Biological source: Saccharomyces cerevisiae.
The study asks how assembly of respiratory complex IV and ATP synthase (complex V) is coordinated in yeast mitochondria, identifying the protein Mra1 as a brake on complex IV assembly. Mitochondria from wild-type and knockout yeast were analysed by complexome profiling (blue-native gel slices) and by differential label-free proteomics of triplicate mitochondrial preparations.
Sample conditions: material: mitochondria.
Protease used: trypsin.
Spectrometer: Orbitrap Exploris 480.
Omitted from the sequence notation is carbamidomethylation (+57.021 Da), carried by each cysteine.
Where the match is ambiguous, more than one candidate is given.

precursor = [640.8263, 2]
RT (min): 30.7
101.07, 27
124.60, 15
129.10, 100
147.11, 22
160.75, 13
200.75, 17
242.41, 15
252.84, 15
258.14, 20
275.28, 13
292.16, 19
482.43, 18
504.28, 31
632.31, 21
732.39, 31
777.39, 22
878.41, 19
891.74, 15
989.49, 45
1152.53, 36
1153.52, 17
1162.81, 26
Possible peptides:
1. KYEQQ[+0.9840]VTQQK, 75%
2. KYEQ[+0.9840]QVTQQK, 20%
These differ only in where the modification sits.
Source protein: Cytochrome c oxidase assembly protein COX14 (COX14, P39103); Species: Saccharomyces cerevisiae
Fragment matches (top candidate):
101.07 → imm. Q
129.10 → y1-H2O
147.11 → y1
258.14 → y2-NH3
292.16 → b2
504.28 → y4
632.31 → p-NH3++
732.39 → y6
777.39 → b6
878.41 → b7
989.49 → y8
1152.53 → y9